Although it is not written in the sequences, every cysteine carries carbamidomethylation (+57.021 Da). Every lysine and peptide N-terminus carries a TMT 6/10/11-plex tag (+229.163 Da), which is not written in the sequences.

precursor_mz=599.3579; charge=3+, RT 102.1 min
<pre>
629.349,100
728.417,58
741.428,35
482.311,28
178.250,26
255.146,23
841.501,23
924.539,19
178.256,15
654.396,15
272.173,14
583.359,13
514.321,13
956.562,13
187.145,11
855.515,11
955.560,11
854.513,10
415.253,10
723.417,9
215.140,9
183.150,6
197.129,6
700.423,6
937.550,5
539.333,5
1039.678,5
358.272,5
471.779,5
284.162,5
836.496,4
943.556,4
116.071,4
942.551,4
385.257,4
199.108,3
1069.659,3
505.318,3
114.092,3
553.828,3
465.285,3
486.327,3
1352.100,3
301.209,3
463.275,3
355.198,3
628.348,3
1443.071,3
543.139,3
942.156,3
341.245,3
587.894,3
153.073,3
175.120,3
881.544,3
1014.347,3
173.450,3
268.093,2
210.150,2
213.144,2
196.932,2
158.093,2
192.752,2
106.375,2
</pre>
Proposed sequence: ANVDVLTLSATPIPR
Assignment confidence: near certain
PTMs: only the fixed ones; Mass error: +6.2 ppm; Explained intensity: 76%; Backbone bonds with an ion: 14 of 14; Neutral mass: 1795.052 Da
Fragment annotation:
mz,ion
175.120,y1
272.173,y2
385.257,y3
482.311,y4
583.359,y5
654.396,y6
741.428,y7
854.513,y8
955.560,y9
301.209,b1
415.253,b2
514.321,b3
629.349,b4
728.417,b5
841.501,b6
942.551,b7
158.093,y1-NH3
255.146,y2-NH3
465.285,y4-NH3
723.417,y7-H2O
836.496,y8-H2O
937.550,y9-H2O
924.539,b7-H2O
486.327,a3
700.423,a5
187.145,internal-LT-CO
197.129,internal-LT-H2O
199.108,internal-TP
215.140,internal-LT
943.556,b7 13C
956.562,y9 13C

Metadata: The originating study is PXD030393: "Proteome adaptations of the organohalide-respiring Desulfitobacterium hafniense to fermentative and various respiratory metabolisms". This one is from Desulfitobacterium hafniense DCB-2. Conditions of this sample: strain: DCB-2; material: cells; extract: OFF-Gel peptide fraction; fraction: 08. Proteolysis was carried out with trypsin. Mass spectrometer Orbitrap Fusion Lumos, fragmentation HCD.